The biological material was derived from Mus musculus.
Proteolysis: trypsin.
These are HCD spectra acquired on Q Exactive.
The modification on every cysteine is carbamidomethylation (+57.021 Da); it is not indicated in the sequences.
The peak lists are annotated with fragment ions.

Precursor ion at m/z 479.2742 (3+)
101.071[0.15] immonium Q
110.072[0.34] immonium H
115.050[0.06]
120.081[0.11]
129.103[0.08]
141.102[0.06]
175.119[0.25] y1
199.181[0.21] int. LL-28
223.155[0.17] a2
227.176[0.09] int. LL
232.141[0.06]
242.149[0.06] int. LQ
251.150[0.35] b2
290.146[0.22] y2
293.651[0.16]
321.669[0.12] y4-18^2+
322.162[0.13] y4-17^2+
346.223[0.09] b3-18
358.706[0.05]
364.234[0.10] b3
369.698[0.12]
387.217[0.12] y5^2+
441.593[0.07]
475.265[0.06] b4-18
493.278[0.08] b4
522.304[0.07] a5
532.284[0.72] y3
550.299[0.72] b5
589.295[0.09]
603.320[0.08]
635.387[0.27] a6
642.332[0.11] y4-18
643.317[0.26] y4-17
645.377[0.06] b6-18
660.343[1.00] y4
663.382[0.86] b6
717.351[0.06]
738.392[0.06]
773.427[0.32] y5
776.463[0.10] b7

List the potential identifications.
HLLEGLLQK[GG]DR
Posterior probability: 0.99